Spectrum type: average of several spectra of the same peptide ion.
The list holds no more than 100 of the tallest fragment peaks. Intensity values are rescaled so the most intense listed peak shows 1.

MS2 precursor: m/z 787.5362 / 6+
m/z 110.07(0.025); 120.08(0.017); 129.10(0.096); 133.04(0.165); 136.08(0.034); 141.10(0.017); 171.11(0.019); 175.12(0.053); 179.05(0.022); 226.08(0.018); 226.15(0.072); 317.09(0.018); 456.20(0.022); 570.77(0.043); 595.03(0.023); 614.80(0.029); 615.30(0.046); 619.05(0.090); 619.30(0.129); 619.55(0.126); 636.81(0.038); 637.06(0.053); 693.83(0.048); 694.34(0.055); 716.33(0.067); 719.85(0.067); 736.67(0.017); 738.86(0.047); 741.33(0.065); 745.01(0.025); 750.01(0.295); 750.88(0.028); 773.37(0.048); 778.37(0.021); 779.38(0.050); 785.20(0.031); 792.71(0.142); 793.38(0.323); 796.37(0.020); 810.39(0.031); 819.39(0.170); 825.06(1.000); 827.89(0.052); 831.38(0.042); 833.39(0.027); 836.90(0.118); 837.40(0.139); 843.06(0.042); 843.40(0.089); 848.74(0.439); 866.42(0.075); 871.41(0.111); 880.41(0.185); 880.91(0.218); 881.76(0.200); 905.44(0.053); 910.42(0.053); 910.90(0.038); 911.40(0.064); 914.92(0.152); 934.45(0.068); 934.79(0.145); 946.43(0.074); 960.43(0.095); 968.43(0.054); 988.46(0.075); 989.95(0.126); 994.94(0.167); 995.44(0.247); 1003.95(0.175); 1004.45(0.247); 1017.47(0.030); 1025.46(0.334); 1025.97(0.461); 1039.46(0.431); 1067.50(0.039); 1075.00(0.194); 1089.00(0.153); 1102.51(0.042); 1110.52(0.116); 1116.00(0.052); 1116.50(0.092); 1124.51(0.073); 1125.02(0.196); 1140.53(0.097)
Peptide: SYRISSGC[Carbamidomethyl]GVTRNFSSC[Carbamidomethyl]SAVAPKTGNRC[Carbamidomethyl]C[Carbamidomethyl]ISAAPYRGVSC[Carbamidomethyl]YR
P(correct): 99%
Other candidates: none
Modified residues: carbamidomethylation on C8, carbamidomethylation on C17, carbamidomethylation on C28, carbamidomethylation on C29 and carbamidomethylation on C40 | Calculated mass: 4719.1734 Da | Explained intensity: 66% | Cleavages seen: 20 of 41 | Protein match: Keratin, type II cuticular Hb5 (KRT85, P78386) | Residues: 5-46 | Taxon: Homo sapiens | Order not shown by the fragments: S1-C8, T11-N13, G25-N26, R27-I30, S31-A32, A33-R36, G37-Y41
Labelled peaks:
m/z 120.08: imm F
m/z 133.04: imm C(cam)
m/z 136.08: imm Y
m/z 171.11: int(AV)
m/z 175.12: y1
m/z 226.15: int(PK)
m/z 456.20: b8(2+)
m/z 570.77: y9-17(2+)
m/z 614.80: y10(2+)
m/z 693.83: y12(2+)
m/z 694.34: y12(2+) iso1
m/z 716.33: y18(3+)
m/z 719.85: b13(2+)
m/z 741.33: y6
m/z 750.01: b21(3+)
m/z 792.71: y20(3+)
m/z 793.38: b14(2+)
m/z 825.06: b23(3+)
m/z 827.89: b15-18(2+)
m/z 836.90: b15(2+)
m/z 837.40: b15(2+) iso1
m/z 848.74: y22(3+)
m/z 871.41: b16-18(2+)
m/z 880.41: b16(2+)
m/z 880.91: b16(2+) iso1
m/z 881.76: y23(3+)
m/z 905.44: y24(3+)
m/z 911.40: b8
m/z 934.45: y25(3+)
m/z 934.79: y25(3+) iso1
m/z 960.43: b17(2+)
m/z 968.43: b9
m/z 988.46: y16(2+)
m/z 994.94: b18-18(2+)
m/z 995.44: b18-18(2+) iso1
m/z 1003.95: b18(2+)
m/z 1004.45: b18(2+) iso1
m/z 1039.46: b19(2+)
m/z 1067.50: b10
m/z 1089.00: b20(2+)
m/z 1116.00: b21-17(2+)
m/z 1116.50: b21-17(2+) iso1
m/z 1124.51: b21(2+)
m/z 1140.53: y9-17

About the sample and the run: Derived from Homo sapiens. Fragmentation by HCD.